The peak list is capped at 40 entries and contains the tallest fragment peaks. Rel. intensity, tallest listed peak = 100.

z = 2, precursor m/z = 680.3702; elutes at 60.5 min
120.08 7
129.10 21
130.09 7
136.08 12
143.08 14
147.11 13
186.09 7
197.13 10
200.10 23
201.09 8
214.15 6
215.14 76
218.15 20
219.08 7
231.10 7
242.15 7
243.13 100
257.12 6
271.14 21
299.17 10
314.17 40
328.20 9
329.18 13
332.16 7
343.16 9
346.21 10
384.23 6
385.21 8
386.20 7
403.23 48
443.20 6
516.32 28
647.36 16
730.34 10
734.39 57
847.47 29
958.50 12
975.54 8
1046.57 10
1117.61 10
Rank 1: LEAAQISMLGQAK - high, 99%
PTMs: none | Monoisotopic mass: 1358.7228 Da | Intensity explained: 91% | Backbone bonds with an ion: 11 of 12 | Source protein: Chaperonin GroEL (groEL, Q73NH7) | Residues: 308-320 | Taxon: Treponema denticola | Observed mass: 1358.726 Da | Order not fixed by the main ion series: L1-E2
Annotated peaks: [(129.10, "y1-18"), (130.09, "y1-17"), (143.08, "int AA"), (147.11, "y1"), (186.09, "int GQ"), (200.10, "int AQ"), (201.09, "int EA"), (214.15, "int QI-28"), (215.14, "a2"), (218.15, "y2"), (219.08, "int SM"), (242.15, "int QI"), (243.13, "b2"), (257.12, "int GQA"), (271.14, "int AAQ"), (299.17, "int LGQ"), (314.17, "b3"), (328.20, "y3-18"), (329.18, "y3-17"), (332.16, "int ISM"), (346.21, "y3"), (384.23, "int AAQI"), (385.21, "b4"), (386.20, "y4-17"), (403.23, "y4"), (516.32, "y5"), (647.36, "y6"), (734.39, "y7"), (847.47, "y8"), (958.50, "y9-17"), (975.54, "y9"), (1046.57, "y10"), (1117.61, "y11")]

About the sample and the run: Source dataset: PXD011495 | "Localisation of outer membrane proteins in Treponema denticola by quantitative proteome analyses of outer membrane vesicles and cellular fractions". The sample was taken from Treponema denticola ATCC 35405. Sample details: strain: ATCC 35405. Cleaved with trypsin. The measurements used Q Exactive as the mass spectrometer and HCD for fragmentation.